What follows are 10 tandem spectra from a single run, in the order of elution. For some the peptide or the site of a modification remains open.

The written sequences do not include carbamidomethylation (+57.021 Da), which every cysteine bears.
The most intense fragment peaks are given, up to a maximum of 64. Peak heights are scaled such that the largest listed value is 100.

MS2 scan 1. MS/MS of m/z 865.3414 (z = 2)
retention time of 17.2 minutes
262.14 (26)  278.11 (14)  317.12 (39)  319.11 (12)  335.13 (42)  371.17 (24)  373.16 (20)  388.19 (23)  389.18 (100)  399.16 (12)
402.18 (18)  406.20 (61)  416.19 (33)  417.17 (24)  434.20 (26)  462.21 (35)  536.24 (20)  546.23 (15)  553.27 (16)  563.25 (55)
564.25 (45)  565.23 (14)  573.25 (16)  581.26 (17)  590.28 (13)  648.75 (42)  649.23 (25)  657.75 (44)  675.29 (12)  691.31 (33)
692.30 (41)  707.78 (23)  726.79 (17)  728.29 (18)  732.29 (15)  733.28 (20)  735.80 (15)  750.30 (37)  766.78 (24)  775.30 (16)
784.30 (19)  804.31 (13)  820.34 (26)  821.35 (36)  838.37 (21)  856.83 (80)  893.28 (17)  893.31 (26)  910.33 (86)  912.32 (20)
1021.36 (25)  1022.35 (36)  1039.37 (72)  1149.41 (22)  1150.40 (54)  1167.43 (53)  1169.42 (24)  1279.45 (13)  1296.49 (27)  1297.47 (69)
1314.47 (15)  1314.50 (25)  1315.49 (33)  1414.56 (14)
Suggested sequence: no reliable match

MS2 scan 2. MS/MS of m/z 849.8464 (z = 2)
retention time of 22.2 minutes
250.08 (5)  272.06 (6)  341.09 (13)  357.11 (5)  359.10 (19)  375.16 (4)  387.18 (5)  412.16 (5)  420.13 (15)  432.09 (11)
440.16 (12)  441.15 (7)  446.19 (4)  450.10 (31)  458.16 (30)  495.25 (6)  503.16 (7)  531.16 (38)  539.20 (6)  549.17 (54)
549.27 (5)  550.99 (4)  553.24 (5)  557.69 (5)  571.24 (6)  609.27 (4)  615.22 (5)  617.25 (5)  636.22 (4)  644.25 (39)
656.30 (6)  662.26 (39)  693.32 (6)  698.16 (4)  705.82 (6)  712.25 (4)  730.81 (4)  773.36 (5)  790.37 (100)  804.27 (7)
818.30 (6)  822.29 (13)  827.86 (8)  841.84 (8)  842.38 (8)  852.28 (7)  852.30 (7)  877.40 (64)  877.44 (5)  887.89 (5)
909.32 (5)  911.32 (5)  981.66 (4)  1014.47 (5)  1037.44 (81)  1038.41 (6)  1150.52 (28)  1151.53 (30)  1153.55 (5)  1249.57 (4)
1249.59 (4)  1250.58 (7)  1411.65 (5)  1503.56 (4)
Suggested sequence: ECCVICSPGSYNPR - highly likely, 90%
Elemental formula: C68H107N21O24S3; Precursor error: -10.4 ppm; Backbone bonds with an ion: 6 of 13; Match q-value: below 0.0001; Peptide ends: one end was not made by the enzyme
Fragment assignments:
250.08 (5)(none)  272.06 (6)(b2-H2O)  341.09 (13)(none)  357.11 (5)(none)  359.10 (19)(none)  375.16 (4)(internal YNP)  387.18 (5)(y7-NH3^2)  412.16 (5)(none)  420.13 (15)(internal CCV)  432.09 (11)(b3-H2O)
440.16 (12)(none)  441.15 (7)(none)  446.19 (4)(none)  450.10 (31)(b3)  458.16 (30)(none)  495.25 (6)(none)  503.16 (7)(none)  531.16 (38)(b4-H2O)  539.20 (6)(none)  549.17 (54)(b4)
549.27 (5)(y4)  550.99 (4)(none)  553.24 (5)(none)  557.69 (5)(none)  571.24 (6)(none)  609.27 (4)(none)  615.22 (5)(none)  617.25 (5)(none)  636.22 (4)(none)  644.25 (39)(b5-H2O)
656.30 (6)(none)  662.26 (39)(b5)  693.32 (6)(none)  698.16 (4)(none)  705.82 (6)(none)  712.25 (4)(none)  730.81 (4)(none)  773.36 (5)(none)  790.37 (100)(y7)  804.27 (7)(b6-H2O)
818.30 (6)(none)  822.29 (13)(b6)  827.86 (8)(none)  841.84 (8)(none)  842.38 (8)(none)  852.28 (7)(none)  852.30 (7)(none)  877.40 (64)(y8)  877.44 (5)(none)  887.89 (5)(none)
909.32 (5)(b7)  911.32 (5)(none)  981.66 (4)(none)  1014.47 (5)(none)  1037.44 (81)(y9)  1038.41 (6)(none)  1150.52 (28)(y10)  1151.53 (30)(y10 M+1)  1153.55 (5)(none)  1249.57 (4)(none)
1249.59 (4)(y11)  1250.58 (7)(none)  1411.65 (5)(none)  1503.56 (4)(none)

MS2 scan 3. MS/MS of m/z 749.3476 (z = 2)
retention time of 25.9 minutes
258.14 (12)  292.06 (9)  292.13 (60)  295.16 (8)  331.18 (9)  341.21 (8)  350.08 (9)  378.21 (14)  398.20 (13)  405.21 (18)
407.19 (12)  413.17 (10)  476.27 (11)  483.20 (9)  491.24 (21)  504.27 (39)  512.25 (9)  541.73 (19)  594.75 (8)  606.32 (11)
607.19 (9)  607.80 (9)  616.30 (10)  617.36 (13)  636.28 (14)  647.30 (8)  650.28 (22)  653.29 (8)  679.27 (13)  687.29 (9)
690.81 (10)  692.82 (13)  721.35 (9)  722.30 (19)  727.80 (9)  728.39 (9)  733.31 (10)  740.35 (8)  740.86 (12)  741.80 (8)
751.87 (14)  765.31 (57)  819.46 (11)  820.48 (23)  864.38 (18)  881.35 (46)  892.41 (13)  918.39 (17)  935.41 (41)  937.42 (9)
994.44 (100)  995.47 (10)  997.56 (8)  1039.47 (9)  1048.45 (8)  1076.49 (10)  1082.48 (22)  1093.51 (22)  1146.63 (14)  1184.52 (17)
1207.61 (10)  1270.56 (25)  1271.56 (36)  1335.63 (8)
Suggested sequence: NLSTFAVDGK(carb)DCK - more likely than not, 65% / NLSTFAVDGKDCK(carb) - less likely, 20%
Too few site-determining ions to place the modification firmly.
Fragment assignments for the leading candidate:
258.14 (12)(none)  292.06 (9)(none)  292.13 (60)(none)  295.16 (8)(none)  331.18 (9)(none)  341.21 (8)(none)  350.08 (9)(none)  378.21 (14)(none)  398.20 (13)(b4-H2O)  405.21 (18)(none)
407.19 (12)(internal STFA)  413.17 (10)(none)  476.27 (11)(none)  483.20 (9)(none)  491.24 (21)(none)  504.27 (39)(none)  512.25 (9)(none)  541.73 (19)(none)  594.75 (8)(none)  606.32 (11)(none)
607.19 (9)(none)  607.80 (9)(none)  616.30 (10)(b6-H2O)  617.36 (13)(none)  636.28 (14)(none)  647.30 (8)(none)  650.28 (22)(y5)  653.29 (8)(none)  679.27 (13)(none)  687.29 (9)(none)
690.81 (10)(none)  692.82 (13)(none)  721.35 (9)(none)  722.30 (19)(none)  727.80 (9)(none)  728.39 (9)(none)  733.31 (10)(none)  740.35 (8)(none)  740.86 (12)(none)  741.80 (8)(none)
751.87 (14)(none)  765.31 (57)(y6)  819.46 (11)(none)  820.48 (23)(none)  864.38 (18)(y7)  881.35 (46)(none)  892.41 (13)(none)  918.39 (17)(y8-NH3)  935.41 (41)(y8)  937.42 (9)(none)
994.44 (100)(none)  995.47 (10)(none)  997.56 (8)(none)  1039.47 (9)(none)  1048.45 (8)(none)  1076.49 (10)(none)  1082.48 (22)(y9)  1093.51 (22)(none)  1146.63 (14)(none)  1184.52 (17)(none)
1207.61 (10)(none)  1270.56 (25)(y11)  1271.56 (36)(y11 M+1)  1335.63 (8)(none)

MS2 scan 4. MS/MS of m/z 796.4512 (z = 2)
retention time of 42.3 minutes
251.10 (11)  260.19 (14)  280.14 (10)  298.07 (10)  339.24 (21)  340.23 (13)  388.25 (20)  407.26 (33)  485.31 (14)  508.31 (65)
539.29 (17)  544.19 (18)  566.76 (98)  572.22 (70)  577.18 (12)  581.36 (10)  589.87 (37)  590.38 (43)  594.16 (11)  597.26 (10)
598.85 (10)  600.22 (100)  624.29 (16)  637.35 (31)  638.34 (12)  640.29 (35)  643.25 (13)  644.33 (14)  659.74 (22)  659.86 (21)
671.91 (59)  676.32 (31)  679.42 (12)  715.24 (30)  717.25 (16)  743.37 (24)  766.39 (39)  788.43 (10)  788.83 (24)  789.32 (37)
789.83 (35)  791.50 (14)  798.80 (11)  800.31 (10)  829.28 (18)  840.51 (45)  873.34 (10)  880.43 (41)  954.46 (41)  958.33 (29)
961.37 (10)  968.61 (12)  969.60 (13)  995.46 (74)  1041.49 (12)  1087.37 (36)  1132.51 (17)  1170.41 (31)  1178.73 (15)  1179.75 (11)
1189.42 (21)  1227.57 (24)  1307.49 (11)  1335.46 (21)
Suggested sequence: SYYPLKPEIILQK - about even, 60%
Fragment assignments:
251.10 (11)(b2)  260.19 (14)(none)  280.14 (10)(none)  298.07 (10)(none)  339.24 (21)(none)  340.23 (13)(none)  388.25 (20)(y3)  407.26 (33)(none)  485.31 (14)(none)  508.31 (65)(none)
539.29 (17)(none)  544.19 (18)(none)  566.76 (98)(none)  572.22 (70)(none)  577.18 (12)(none)  581.36 (10)(y10-NH3^2)  589.87 (37)(y10^2)  590.38 (43)(y10^2 M+1)  594.16 (11)(none)  597.26 (10)(none)
598.85 (10)(none)  600.22 (100)(none)  624.29 (16)(b5)  637.35 (31)(none)  638.34 (12)(none)  640.29 (35)(none)  643.25 (13)(none)  644.33 (14)(none)  659.74 (22)(none)  659.86 (21)(none)
671.91 (59)(none)  676.32 (31)(none)  679.42 (12)(none)  715.24 (30)(none)  717.25 (16)(none)  743.37 (24)(none)  766.39 (39)(none)  788.43 (10)(none)  788.83 (24)(none)  789.32 (37)(none)
789.83 (35)(none)  791.50 (14)(none)  798.80 (11)(none)  800.31 (10)(none)  829.28 (18)(none)  840.51 (45)(y7)  873.34 (10)(none)  880.43 (41)(none)  954.46 (41)(none)  958.33 (29)(none)
961.37 (10)(none)  968.61 (12)(y8)  969.60 (13)(none)  995.46 (74)(none)  1041.49 (12)(none)  1087.37 (36)(none)  1132.51 (17)(none)  1170.41 (31)(none)  1178.73 (15)(y10)  1179.75 (11)(none)
1189.42 (21)(none)  1227.57 (24)(none)  1307.49 (11)(none)  1335.46 (21)(none)

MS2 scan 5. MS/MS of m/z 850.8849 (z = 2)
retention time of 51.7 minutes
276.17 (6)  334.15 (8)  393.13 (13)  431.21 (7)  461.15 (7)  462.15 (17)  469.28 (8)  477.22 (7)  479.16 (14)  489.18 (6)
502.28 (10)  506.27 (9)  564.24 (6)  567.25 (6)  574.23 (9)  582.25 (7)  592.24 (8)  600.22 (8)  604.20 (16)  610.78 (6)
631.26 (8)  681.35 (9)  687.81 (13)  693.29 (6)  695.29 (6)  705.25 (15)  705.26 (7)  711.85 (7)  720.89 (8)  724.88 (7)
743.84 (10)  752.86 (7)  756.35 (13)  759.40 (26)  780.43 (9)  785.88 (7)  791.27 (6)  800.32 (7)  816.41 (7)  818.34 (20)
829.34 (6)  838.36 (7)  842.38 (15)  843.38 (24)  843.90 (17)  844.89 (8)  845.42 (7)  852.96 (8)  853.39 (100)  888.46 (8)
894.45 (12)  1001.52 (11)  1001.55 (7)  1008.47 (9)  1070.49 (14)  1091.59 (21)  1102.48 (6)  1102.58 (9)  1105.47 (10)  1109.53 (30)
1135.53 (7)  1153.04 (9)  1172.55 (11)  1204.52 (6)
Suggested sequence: MMESLTNDVYDAALK - highly likely, 85%
Elemental formula: C72H117N17O26S2; Precursor error: -14.4 ppm; Backbone bonds with an ion: 3 of 14; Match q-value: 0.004; Peptide ends: one end was not made by the enzyme
Fragment assignments:
276.17 (6)(none)  334.15 (8)(none)  393.13 (13)(none)  431.21 (7)(none)  461.15 (7)(b4-H2O)  462.15 (17)(none)  469.28 (8)(none)  477.22 (7)(none)  479.16 (14)(b4)  489.18 (6)(none)
502.28 (10)(none)  506.27 (9)(none)  564.24 (6)(none)  567.25 (6)(none)  574.23 (9)(b5-H2O)  582.25 (7)(none)  592.24 (8)(b5)  600.22 (8)(none)  604.20 (16)(none)  610.78 (6)(none)
631.26 (8)(none)  681.35 (9)(none)  687.81 (13)(none)  693.29 (6)(b6)  695.29 (6)(none)  705.25 (15)(none)  705.26 (7)(none)  711.85 (7)(none)  720.89 (8)(none)  724.88 (7)(none)
743.84 (10)(none)  752.86 (7)(none)  756.35 (13)(none)  759.40 (26)(none)  780.43 (9)(none)  785.88 (7)(none)  791.27 (6)(none)  800.32 (7)(none)  816.41 (7)(none)  818.34 (20)(none)
829.34 (6)(none)  838.36 (7)(none)  842.38 (15)(p-NH3^2)  843.38 (24)(none)  843.90 (17)(none)  844.89 (8)(none)  845.42 (7)(none)  852.96 (8)(none)  853.39 (100)(none)  888.46 (8)(none)
894.45 (12)(none)  1001.52 (11)(none)  1001.55 (7)(none)  1008.47 (9)(none)  1070.49 (14)(none)  1091.59 (21)(none)  1102.48 (6)(none)  1102.58 (9)(none)  1105.47 (10)(none)  1109.53 (30)(y10)
1135.53 (7)(none)  1153.04 (9)(none)  1172.55 (11)(none)  1204.52 (6)(none)

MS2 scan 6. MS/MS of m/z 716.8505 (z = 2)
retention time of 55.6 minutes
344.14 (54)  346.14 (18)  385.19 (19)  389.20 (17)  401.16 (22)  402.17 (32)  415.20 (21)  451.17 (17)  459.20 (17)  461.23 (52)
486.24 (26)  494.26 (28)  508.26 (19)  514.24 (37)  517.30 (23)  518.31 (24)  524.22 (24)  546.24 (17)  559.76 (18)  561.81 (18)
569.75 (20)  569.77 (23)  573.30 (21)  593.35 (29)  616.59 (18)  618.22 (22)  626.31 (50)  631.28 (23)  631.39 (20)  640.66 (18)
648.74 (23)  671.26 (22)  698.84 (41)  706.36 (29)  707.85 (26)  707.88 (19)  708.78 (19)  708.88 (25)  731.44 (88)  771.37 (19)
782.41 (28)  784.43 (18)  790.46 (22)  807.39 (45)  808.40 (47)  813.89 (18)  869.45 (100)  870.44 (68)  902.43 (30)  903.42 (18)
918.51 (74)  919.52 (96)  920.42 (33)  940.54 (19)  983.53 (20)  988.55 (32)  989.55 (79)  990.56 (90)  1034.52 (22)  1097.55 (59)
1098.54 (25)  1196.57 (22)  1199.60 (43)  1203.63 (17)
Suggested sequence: AYTDLSRPYSLF - more likely than not, 65%
Fragment assignments:
344.14 (54)(none)  346.14 (18)(none)  385.19 (19)(none)  389.20 (17)(none)  401.16 (22)(none)  402.17 (32)(none)  415.20 (21)(none)  451.17 (17)(b4)  459.20 (17)(none)  461.23 (52)(none)
486.24 (26)(none)  494.26 (28)(none)  508.26 (19)(none)  514.24 (37)(none)  517.30 (23)(none)  518.31 (24)(none)  524.22 (24)(none)  546.24 (17)(b5-H2O)  559.76 (18)(none)  561.81 (18)(none)
569.75 (20)(none)  569.77 (23)(none)  573.30 (21)(none)  593.35 (29)(none)  616.59 (18)(none)  618.22 (22)(none)  626.31 (50)(y5)  631.28 (23)(none)  631.39 (20)(none)  640.66 (18)(none)
648.74 (23)(none)  671.26 (22)(none)  698.84 (41)(none)  706.36 (29)(none)  707.85 (26)(p-H2O^2)  707.88 (19)(none)  708.78 (19)(none)  708.88 (25)(none)  731.44 (88)(none)  771.37 (19)(none)
782.41 (28)(y6)  784.43 (18)(none)  790.46 (22)(none)  807.39 (45)(b7)  808.40 (47)(none)  813.89 (18)(none)  869.45 (100)(y7)  870.44 (68)(none)  902.43 (30)(none)  903.42 (18)(none)
918.51 (74)(none)  919.52 (96)(none)  920.42 (33)(none)  940.54 (19)(none)  983.53 (20)(none)  988.55 (32)(none)  989.55 (79)(none)  990.56 (90)(none)  1034.52 (22)(none)  1097.55 (59)(y9)
1098.54 (25)(none)  1196.57 (22)(none)  1199.60 (43)(none)  1203.63 (17)(none)

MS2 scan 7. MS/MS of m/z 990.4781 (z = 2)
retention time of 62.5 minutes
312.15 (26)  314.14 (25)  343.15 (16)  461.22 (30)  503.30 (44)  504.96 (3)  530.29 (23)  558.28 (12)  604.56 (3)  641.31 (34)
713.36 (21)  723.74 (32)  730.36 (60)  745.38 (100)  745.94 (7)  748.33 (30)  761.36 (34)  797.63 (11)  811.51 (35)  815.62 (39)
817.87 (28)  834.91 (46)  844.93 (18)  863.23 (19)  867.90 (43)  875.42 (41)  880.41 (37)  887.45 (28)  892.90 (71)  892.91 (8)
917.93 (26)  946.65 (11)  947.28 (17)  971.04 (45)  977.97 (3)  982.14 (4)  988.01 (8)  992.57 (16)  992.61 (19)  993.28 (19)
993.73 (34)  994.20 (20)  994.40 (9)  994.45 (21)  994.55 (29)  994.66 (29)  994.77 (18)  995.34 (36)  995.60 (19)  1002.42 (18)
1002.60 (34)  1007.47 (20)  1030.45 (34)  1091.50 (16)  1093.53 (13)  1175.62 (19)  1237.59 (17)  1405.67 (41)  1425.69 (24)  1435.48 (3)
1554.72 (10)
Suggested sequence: PVDFVTADKFDENAQVGK - about even, 55%
Fragment assignments:
312.15 (26)(b3)  314.14 (25)(internal NAQ)  343.15 (16)(none)  461.22 (30)(none)  503.30 (44)(none)  504.96 (3)(none)  530.29 (23)(none)  558.28 (12)(b5)  604.56 (3)(none)  641.31 (34)(b6-H2O)
713.36 (21)(none)  723.74 (32)(none)  730.36 (60)(b7)  745.38 (100)(y7)  745.94 (7)(none)  748.33 (30)(none)  761.36 (34)(y14^2)  797.63 (11)(none)  811.51 (35)(none)  815.62 (39)(none)
817.87 (28)(none)  834.91 (46)(y15^2)  844.93 (18)(none)  863.23 (19)(none)  867.90 (43)(none)  875.42 (41)(none)  880.41 (37)(b16-NH3^2)  887.45 (28)(none)  892.90 (71)(none)  892.91 (8)(none)
917.93 (26)(none)  946.65 (11)(none)  947.28 (17)(none)  971.04 (45)(none)  977.97 (3)(none)  982.14 (4)(none)  988.01 (8)(none)  992.57 (16)(none)  992.61 (19)(none)  993.28 (19)(none)
993.73 (34)(none)  994.20 (20)(none)  994.40 (9)(none)  994.45 (21)(none)  994.55 (29)(none)  994.66 (29)(none)  994.77 (18)(none)  995.34 (36)(none)  995.60 (19)(none)  1002.42 (18)(none)
1002.60 (34)(none)  1007.47 (20)(y9)  1030.45 (34)(none)  1091.50 (16)(none)  1093.53 (13)(none)  1175.62 (19)(none)  1237.59 (17)(none)  1405.67 (41)(y13-NH3)  1425.69 (24)(none)  1435.48 (3)(none)
1554.72 (10)(none)

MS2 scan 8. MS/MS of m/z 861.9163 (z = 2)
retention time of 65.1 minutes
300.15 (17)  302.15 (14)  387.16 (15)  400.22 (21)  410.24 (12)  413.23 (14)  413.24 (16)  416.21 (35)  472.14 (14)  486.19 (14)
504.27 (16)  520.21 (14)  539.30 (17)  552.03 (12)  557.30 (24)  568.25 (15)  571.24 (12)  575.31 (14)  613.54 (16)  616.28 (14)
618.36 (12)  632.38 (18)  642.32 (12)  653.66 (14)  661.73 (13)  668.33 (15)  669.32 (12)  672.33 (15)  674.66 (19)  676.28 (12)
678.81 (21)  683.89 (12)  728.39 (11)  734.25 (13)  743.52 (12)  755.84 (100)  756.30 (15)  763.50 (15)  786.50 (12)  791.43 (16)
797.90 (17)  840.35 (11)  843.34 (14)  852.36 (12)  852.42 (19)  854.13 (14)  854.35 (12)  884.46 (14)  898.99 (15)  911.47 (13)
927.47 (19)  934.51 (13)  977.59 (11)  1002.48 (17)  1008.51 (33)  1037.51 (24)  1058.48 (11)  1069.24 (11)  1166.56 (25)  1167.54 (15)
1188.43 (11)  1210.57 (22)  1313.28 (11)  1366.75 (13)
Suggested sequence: GPVGVFEWEAFAQGTK - more likely than not, 70%
Fragment assignments:
300.15 (17)(none)  302.15 (14)(none)  387.16 (15)(none)  400.22 (21)(none)  410.24 (12)(b5)  413.23 (14)(none)  413.24 (16)(none)  416.21 (35)(y4-NH3)  472.14 (14)(none)  486.19 (14)(none)
504.27 (16)(y5)  520.21 (14)(none)  539.30 (17)(b6-H2O)  552.03 (12)(none)  557.30 (24)(b6)  568.25 (15)(none)  571.24 (12)(none)  575.31 (14)(none)  613.54 (16)(none)  616.28 (14)(none)
618.36 (12)(none)  632.38 (18)(none)  642.32 (12)(none)  653.66 (14)(none)  661.73 (13)(none)  668.33 (15)(b7-H2O)  669.32 (12)(none)  672.33 (15)(none)  674.66 (19)(none)  676.28 (12)(none)
678.81 (21)(none)  683.89 (12)(none)  728.39 (11)(none)  734.25 (13)(none)  743.52 (12)(none)  755.84 (100)(none)  756.30 (15)(none)  763.50 (15)(none)  786.50 (12)(none)  791.43 (16)(none)
797.90 (17)(none)  840.35 (11)(none)  843.34 (14)(none)  852.36 (12)(none)  852.42 (19)(none)  854.13 (14)(none)  854.35 (12)(none)  884.46 (14)(none)  898.99 (15)(none)  911.47 (13)(none)
927.47 (19)(none)  934.51 (13)(none)  977.59 (11)(none)  1002.48 (17)(none)  1008.51 (33)(none)  1037.51 (24)(y9)  1058.48 (11)(none)  1069.24 (11)(none)  1166.56 (25)(y10)  1167.54 (15)(none)
1188.43 (11)(none)  1210.57 (22)(none)  1313.28 (11)(none)  1366.75 (13)(none)

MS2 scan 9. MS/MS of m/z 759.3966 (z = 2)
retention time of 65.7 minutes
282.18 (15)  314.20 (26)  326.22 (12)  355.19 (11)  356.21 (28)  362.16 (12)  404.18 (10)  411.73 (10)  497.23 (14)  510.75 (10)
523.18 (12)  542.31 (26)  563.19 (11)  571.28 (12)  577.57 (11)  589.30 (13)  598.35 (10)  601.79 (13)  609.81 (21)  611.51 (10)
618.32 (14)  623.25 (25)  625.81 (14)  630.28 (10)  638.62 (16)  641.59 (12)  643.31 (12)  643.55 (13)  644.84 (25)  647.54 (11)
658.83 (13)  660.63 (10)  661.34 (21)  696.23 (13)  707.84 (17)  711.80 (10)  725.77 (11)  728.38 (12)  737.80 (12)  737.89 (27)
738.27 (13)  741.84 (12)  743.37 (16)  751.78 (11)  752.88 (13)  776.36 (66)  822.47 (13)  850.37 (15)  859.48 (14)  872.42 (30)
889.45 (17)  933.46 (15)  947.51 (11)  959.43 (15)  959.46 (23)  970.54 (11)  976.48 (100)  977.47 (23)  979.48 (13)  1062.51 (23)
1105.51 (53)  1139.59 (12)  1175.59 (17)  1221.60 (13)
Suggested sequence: VSILESLDK(carb)WER - highly likely, 85%
Elemental formula: C67H108N18O22; Precursor error: -6.5 ppm; Backbone bonds with an ion: 6 of 11; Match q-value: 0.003
Fragment assignments:
282.18 (15)(b3-H2O)  314.20 (26)(internal SIL)  326.22 (12)(none)  355.19 (11)(none)  356.21 (28)(none)  362.16 (12)(none)  404.18 (10)(none)  411.73 (10)(none)  497.23 (14)(none)  510.75 (10)(none)
523.18 (12)(none)  542.31 (26)(b5)  563.19 (11)(none)  571.28 (12)(none)  577.57 (11)(none)  589.30 (13)(none)  598.35 (10)(none)  601.79 (13)(none)  609.81 (21)(y9^2)  611.51 (10)(none)
618.32 (14)(none)  623.25 (25)(none)  625.81 (14)(none)  630.28 (10)(none)  638.62 (16)(none)  641.59 (12)(none)  643.31 (12)(none)  643.55 (13)(none)  644.84 (25)(none)  647.54 (11)(none)
658.83 (13)(none)  660.63 (10)(none)  661.34 (21)(y4)  696.23 (13)(none)  707.84 (17)(none)  711.80 (10)(none)  725.77 (11)(none)  728.38 (12)(none)  737.80 (12)(none)  737.89 (27)(none)
738.27 (13)(none)  741.84 (12)(none)  743.37 (16)(none)  751.78 (11)(none)  752.88 (13)(none)  776.36 (66)(y5)  822.47 (13)(none)  850.37 (15)(none)  859.48 (14)(none)  872.42 (30)(y6-NH3)
889.45 (17)(y6)  933.46 (15)(none)  947.51 (11)(none)  959.43 (15)(none)  959.46 (23)(y7-NH3)  970.54 (11)(none)  976.48 (100)(y7)  977.47 (23)(none)  979.48 (13)(none)  1062.51 (23)(none)
1105.51 (53)(y8)  1139.59 (12)(none)  1175.59 (17)(none)  1221.60 (13)(none)

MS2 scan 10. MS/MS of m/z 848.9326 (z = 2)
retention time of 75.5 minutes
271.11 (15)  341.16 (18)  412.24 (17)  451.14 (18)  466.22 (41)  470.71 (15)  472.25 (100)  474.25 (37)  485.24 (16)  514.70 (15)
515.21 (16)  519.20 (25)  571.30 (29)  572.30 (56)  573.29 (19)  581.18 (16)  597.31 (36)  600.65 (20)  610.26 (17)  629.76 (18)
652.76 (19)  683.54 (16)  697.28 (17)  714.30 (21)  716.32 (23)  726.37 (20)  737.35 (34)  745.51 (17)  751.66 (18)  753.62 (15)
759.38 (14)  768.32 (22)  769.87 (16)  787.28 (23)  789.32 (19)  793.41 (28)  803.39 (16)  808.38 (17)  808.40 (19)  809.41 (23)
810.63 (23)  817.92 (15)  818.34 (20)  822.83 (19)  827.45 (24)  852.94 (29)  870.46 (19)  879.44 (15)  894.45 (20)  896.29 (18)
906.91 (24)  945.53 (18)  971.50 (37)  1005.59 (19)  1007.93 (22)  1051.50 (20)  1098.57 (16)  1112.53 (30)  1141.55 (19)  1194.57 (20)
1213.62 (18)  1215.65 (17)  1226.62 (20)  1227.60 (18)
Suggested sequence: PGDTILETGEVIPPMK - less likely, 35%
Fragment assignments:
271.11 (15)(none)  341.16 (18)(none)  412.24 (17)(none)  451.14 (18)(none)  466.22 (41)(b5-H2O)  470.71 (15)(none)  472.25 (100)(y4)  474.25 (37)(none)  485.24 (16)(none)  514.70 (15)(none)
515.21 (16)(none)  519.20 (25)(none)  571.30 (29)(none)  572.30 (56)(none)  573.29 (19)(none)  581.18 (16)(none)  597.31 (36)(b6)  600.65 (20)(none)  610.26 (17)(none)  629.76 (18)(none)
652.76 (19)(none)  683.54 (16)(none)  697.28 (17)(none)  714.30 (21)(none)  716.32 (23)(none)  726.37 (20)(b7)  737.35 (34)(none)  745.51 (17)(none)  751.66 (18)(none)  753.62 (15)(none)
759.38 (14)(none)  768.32 (22)(none)  769.87 (16)(none)  787.28 (23)(none)  789.32 (19)(none)  793.41 (28)(none)  803.39 (16)(none)  808.38 (17)(none)  808.40 (19)(none)  809.41 (23)(b8-H2O)
810.63 (23)(none)  817.92 (15)(none)  818.34 (20)(none)  822.83 (19)(none)  827.45 (24)(none)  852.94 (29)(none)  870.46 (19)(none)  879.44 (15)(none)  894.45 (20)(none)  896.29 (18)(none)
906.91 (24)(none)  945.53 (18)(none)  971.50 (37)(none)  1005.59 (19)(none)  1007.93 (22)(none)  1051.50 (20)(none)  1098.57 (16)(none)  1112.53 (30)(b11)  1141.55 (19)(none)  1194.57 (20)(none)
1213.62 (18)(none)  1215.65 (17)(none)  1226.62 (20)(none)  1227.60 (18)(none)

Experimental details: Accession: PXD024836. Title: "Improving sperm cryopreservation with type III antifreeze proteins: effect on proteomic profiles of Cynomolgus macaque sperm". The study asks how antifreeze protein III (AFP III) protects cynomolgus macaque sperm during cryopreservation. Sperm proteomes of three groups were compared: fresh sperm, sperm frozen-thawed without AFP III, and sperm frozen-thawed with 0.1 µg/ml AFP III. Cleavage enzyme: trypsin. Acquisition instrument: timsTOF Pro.